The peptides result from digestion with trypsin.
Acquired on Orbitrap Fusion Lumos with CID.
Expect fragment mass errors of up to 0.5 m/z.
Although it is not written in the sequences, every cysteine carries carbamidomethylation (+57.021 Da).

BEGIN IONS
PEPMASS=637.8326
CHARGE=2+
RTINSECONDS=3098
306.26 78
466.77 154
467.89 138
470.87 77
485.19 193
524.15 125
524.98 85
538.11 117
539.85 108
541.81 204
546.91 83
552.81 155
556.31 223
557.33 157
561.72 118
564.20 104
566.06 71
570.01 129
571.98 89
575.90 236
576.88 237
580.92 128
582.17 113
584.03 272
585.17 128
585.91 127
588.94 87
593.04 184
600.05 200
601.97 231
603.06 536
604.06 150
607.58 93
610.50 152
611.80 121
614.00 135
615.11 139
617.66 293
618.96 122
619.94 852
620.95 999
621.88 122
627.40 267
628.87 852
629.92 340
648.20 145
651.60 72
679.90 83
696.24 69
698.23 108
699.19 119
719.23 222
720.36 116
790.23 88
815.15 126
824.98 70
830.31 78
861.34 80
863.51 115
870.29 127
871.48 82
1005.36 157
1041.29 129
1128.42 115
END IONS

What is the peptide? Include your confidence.
GLVSGAAAADDISK (confidence 99%)

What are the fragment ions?
648.20 = y6; 719.23 = y7; 790.23 = y8; 861.34 = y9; 1005.36 = y11; 552.81 = y12²⁺; 485.19 = b6; 556.31 = b7; 698.23 = b9; 1128.42 = b13; 538.11 = b7-H2O; 628.87 = parent-H2O²⁺; 720.36 = y7+i

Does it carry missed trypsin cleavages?
Missed sites: 0.